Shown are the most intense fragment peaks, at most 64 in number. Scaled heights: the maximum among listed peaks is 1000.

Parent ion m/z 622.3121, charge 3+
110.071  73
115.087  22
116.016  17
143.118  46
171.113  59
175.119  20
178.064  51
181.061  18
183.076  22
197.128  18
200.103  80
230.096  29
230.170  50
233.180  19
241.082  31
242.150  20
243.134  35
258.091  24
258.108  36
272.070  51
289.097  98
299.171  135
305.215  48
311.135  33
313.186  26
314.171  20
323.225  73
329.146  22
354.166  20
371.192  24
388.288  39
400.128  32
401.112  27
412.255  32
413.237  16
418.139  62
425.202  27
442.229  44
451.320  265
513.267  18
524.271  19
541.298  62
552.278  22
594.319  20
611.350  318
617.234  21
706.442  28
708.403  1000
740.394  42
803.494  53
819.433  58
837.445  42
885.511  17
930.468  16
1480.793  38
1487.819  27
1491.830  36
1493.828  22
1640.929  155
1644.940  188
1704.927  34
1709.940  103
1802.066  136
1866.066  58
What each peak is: 708.403 = y3 | 611.350 = y2 | 451.320 = y1 | 299.171 = b3 | 289.097 = internal QC(+57.02) | 200.103 = internal AQ | 418.139 = internal C(+57.02)QE | 541.298 = b5 | 171.113 = b2 | 819.433 = y4-H2O | 305.215 = whole tag | 143.118 = a2 | 442.229 = internal AQLE | 837.445 = y4 | 740.394 = b7 | 258.108 = internal QE | 243.134 = internal LE | 311.135 = internal EAQ-H2O | 412.255 = b4 | 400.128 = internal C(+57.02)QE-H2O | 230.096 = internal PC(+57.02)-CO | 313.186 = internal AQL | 371.192 = internal QLE | 258.091 = internal PC(+57.02) | 329.146 = internal EAQ | 242.150 = internal QL | 594.319 = b6-H2O | 314.171 = internal LEA | 524.271 = b5-NH3
Sequence: VAQLEAQC(+57.02)QEPC(+57.02)K(+304.21) 99%
Formula: C71[13C]7H130N20[15N]2O26S2
Intensity explained: 64%
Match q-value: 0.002
Protein match: Fibrinogen gamma chain (Fgg, P02680)
Protein's organism: Rattus norvegicus

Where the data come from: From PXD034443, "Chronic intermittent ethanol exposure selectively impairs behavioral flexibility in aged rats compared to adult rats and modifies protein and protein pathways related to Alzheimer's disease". Sample source (organism): Rattus norvegicus. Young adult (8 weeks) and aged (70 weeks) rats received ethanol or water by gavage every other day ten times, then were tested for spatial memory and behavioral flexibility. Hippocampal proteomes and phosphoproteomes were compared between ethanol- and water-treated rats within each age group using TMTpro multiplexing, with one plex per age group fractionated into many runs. Sample details: material: hippocampus; time: young adult (8 weeks old at start); tmt mix: ethanol gavage and water gavage rats; fraction: 10. The protease here was trypsin. MS/MS acquired on Q Exactive HF.